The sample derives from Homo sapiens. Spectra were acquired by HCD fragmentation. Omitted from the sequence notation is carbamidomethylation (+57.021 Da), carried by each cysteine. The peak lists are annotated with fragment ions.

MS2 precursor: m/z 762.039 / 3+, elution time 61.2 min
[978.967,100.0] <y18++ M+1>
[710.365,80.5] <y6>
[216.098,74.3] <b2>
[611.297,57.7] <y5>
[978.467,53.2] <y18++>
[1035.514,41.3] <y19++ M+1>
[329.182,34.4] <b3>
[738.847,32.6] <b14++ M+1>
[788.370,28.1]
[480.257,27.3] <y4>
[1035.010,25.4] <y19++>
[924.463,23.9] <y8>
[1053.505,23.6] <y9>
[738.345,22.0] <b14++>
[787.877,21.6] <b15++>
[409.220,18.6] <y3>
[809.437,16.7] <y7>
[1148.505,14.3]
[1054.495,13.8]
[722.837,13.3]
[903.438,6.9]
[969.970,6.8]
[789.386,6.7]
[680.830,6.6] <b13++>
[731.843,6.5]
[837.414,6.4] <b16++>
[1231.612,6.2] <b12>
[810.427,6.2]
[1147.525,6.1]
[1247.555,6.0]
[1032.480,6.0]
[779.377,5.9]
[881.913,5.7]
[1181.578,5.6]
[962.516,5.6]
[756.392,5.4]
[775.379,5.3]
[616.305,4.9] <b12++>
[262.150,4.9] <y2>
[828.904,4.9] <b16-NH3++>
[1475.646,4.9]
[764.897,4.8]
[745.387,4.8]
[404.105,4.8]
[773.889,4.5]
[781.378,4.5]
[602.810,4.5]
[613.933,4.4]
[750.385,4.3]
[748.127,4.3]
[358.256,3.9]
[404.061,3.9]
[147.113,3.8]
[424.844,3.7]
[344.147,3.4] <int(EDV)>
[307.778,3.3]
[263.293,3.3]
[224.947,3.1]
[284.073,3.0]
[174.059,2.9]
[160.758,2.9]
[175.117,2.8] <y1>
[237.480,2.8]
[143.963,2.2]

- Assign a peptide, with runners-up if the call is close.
  1. SQLPPHSIDQGAEDVVMAFSR 99%

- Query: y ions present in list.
  y1, y2, y3, y4, y5, y6, y7, y8, y9, y18 and y19.

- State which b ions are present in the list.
  b2, b3, b12, b13, b14, b15 and b16.

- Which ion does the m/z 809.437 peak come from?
  The ion y7 accounts for m/z 809.437: the last 7 residues (VVMAFSR), charge 1+.